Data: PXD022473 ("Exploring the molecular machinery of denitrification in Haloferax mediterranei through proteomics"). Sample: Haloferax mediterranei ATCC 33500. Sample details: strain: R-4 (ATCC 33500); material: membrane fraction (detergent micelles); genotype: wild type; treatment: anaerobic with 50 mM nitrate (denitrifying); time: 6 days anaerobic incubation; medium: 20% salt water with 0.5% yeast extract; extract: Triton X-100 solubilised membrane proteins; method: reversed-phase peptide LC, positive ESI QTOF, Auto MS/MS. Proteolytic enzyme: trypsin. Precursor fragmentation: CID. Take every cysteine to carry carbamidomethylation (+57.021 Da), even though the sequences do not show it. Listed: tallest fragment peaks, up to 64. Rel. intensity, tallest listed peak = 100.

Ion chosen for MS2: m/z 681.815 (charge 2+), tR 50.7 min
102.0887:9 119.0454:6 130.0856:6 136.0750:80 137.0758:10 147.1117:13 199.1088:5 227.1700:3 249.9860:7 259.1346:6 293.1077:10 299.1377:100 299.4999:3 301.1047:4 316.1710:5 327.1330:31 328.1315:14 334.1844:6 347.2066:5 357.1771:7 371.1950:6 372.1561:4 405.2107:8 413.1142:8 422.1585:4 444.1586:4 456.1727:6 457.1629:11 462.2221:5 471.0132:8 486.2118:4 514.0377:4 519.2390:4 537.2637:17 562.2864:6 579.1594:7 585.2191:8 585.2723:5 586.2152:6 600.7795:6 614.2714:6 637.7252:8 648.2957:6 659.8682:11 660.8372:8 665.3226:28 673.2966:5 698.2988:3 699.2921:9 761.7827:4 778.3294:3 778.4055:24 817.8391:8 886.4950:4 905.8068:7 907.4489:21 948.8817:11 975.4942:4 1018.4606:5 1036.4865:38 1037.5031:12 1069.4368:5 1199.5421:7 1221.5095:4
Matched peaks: 130.0856 (y1-NH3), 136.0750 (immonium Y), 147.1117 (y1), 299.1377 (a2), 327.1330 (b2), 357.1771 (int IQD), 405.2107 (y3-NH3), 456.1727 (b3), 537.2637 (y4), 585.2191 (b4), 648.2957 (y5-NH3), 665.3226 (y5), 673.2966 (prec-NH3 2+), 698.2988 (b5), 778.4055 (y6), 907.4489 (y7), 1036.4865 (y8), 1069.4368 (b8), 1199.5421 (y9)
Candidate peptides:
- YYEEIQDQFK (0.99)
Modified residues: none
Chemical formula: C63H87N13O21
Matched intensity: 59%
Cleavages seen: 8 of 9
Source protein: AAA family ATPase (aaa, I3R764)
Protein positions: 714-723
Taxon: Haloferax mediterranei